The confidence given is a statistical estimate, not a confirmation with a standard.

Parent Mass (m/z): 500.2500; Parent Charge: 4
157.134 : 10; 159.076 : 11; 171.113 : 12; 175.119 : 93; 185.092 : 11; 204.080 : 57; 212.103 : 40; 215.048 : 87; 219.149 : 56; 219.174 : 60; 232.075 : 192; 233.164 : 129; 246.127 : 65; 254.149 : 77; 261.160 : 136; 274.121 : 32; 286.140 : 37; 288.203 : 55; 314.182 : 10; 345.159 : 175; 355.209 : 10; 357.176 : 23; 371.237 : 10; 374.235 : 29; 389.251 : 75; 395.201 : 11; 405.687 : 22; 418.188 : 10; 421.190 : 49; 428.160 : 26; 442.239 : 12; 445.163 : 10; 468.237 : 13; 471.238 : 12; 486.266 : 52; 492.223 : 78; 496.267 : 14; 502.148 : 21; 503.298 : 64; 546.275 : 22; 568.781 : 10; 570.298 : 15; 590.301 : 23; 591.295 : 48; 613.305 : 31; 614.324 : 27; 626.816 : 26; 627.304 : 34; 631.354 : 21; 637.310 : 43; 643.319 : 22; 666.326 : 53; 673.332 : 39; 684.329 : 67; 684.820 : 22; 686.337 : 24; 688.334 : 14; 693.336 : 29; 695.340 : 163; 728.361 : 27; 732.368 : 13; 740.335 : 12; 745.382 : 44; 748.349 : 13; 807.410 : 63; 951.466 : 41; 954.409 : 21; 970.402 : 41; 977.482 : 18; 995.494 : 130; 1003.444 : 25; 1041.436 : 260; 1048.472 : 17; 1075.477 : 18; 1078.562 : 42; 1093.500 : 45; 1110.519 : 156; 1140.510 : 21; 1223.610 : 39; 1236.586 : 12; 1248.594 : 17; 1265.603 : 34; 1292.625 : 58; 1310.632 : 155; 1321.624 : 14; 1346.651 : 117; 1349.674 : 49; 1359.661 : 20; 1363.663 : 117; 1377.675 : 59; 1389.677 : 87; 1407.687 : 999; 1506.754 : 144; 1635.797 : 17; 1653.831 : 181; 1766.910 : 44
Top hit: AC[Carbamidomethyl]LFVPSIDVLNQNTLR + a calcium ion in place of two protons (+37.947 Da) (site open)
Certainty: 0.90
Alternatives: none in contention
Species: Homo sapiens
Peak assignments:
mz,ion
175.119,y1
185.092,int PS
204.080,a2
232.075,b2
233.164,int LF-CO
246.127,int C[Carbamidomethyl]L-CO
261.160,int LF
274.121,int C[Carbamidomethyl]L
288.203,y2
345.159,b3
371.237,y3-H2O
389.251,y3
421.190,int C[Carbamidomethyl]LF
486.266,y4-NH3
492.223,b4
503.298,y4
591.295,b5
614.324,y5-NH3
631.354,y5
695.340,y12-H2O++
728.361,y6-NH3
1041.436,b9
1093.500,y9-NH3
1110.519,y9
1140.510,b10
1223.610,y10
1292.625,y11-H2O
1310.632,y11
1389.677,y12-H2O
1407.687,y12
1506.754,y13
1653.831,y14
1766.910,y15

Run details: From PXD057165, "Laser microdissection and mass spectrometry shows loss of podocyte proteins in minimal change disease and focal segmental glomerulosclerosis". Taxonomy: Homo sapiens. Sample conditions: material: kidney glomeruli (laser-microdissected, FFPE biopsy); clinical group: membranous nephropathy. The peptides come from proteins digested with trypsin. Spectra from Q Exactive.